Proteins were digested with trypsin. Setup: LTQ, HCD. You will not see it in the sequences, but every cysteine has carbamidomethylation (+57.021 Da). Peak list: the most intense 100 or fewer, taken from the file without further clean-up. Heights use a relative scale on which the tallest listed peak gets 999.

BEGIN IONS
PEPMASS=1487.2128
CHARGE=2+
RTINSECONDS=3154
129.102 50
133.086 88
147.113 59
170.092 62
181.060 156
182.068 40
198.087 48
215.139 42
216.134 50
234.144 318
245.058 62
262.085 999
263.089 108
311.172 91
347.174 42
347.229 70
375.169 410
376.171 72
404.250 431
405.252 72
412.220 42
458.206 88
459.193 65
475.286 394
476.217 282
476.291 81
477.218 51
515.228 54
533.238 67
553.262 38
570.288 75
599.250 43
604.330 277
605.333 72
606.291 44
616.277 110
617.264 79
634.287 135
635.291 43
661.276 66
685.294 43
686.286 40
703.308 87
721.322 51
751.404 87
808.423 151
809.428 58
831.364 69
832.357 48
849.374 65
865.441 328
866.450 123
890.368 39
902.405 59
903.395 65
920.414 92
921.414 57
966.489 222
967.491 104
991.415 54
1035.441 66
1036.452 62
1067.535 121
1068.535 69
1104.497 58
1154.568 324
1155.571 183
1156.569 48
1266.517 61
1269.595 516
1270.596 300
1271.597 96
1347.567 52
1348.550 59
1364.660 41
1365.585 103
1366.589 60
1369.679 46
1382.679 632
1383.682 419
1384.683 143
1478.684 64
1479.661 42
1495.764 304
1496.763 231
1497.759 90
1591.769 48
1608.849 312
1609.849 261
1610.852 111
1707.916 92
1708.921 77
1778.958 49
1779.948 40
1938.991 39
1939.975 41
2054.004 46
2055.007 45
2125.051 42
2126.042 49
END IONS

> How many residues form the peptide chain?
The peptide is 29 residues long.

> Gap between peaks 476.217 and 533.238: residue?
The interval measures 57.021 and matches glycine (G), residue mass 57.021.

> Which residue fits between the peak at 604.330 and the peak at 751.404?
The distance between the peaks is 147.074, which fits the residue mass of phenylalanine (F), 147.068.

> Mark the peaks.
147.113 (y1) | 234.144 (y2) | 347.229 (y3) | 404.250 (y4) | 475.286 (y5) | 604.330 (y6) | 751.404 (y7) | 808.423 (y8) | 865.441 (y9) | 966.489 (y10) | 1067.535 (y11) | 1154.568 (y12) | 1269.595 (y13) | 1382.679 (y14) | 1495.764 (y15) | 1608.849 (y16) | 1707.916 (y17) | 1778.958 (y18) | 1938.991 (y19) | 2054.004 (y20) | 2125.051 (y21) | 262.085 (b2) | 375.169 (b3) | 476.217 (b4) | 533.238 (b5) | 634.287 (b6) | 721.322 (b7) | 849.374 (b8) | 920.414 (b9) | 1035.441 (b10) | 1266.517 (b12) | 1365.585 (b13) | 129.102 (y1-18) | 216.134 (y2-18) | 1364.660 (y14-18) | 198.087 (b2-64) | 245.058 (b2-17) | 311.172 (b3-64) | 412.220 (b4-64) | 458.206 (b4-18) | 459.193 (b4-17) | 515.228 (b5-18) | 570.288 (b6-64) | 616.277 (b6-18) | 617.264 (b6-17) | 703.308 (b7-18) | 831.364 (b8-18) | 832.357 (b8-17) | 902.405 (b9-18) | 903.395 (b9-17) | 1347.567 (b13-18) | 1348.550 (b13-17) | 347.174 (a3) | 606.291 (a6) | 215.139 (IT internal) | 263.089 (b2 13C) | 376.171 (b3 13C) | 405.252 (y4 13C) | 476.291 (y5 13C) | 477.218 (b4 13C) | 605.333 (y6 13C) | 635.291 (b6 13C) | 809.428 (y8 13C) | 866.450 (y9 13C) | 921.414 (b9 13C) | 967.491 (y10 13C) | 1036.452 (b10 13C) | 1068.535 (y11 13C) | 1155.571 (y12 13C) | 1156.569 (y12 13C2) | 1270.596 (y13 13C) | 1271.597 (y13 13C2) | 1366.589 (b13 13C) | 1383.682 (y14 13C) | 1384.683 (y14 13C2) | 1496.763 (y15 13C) | 1497.759 (y15 13C2) | 1609.849 (y16 13C) | 1610.852 (y16 13C2) | 1708.921 (y17 13C) | 1779.948 (y18 13C) | 2055.007 (y20 13C) | 2126.042 (y21 13C)

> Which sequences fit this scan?
NM[Oxidation]ITGTSQADCAVLIIDSTTGGFEAGISK 99%

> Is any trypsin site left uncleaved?
Missed sites: 0.

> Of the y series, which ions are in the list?
y1, y2, y3, y4, y5, y6, y7, y8, y9, y10, y11, y12, y13, y14, y15, y16, y17, y18, y19, y20 and y21.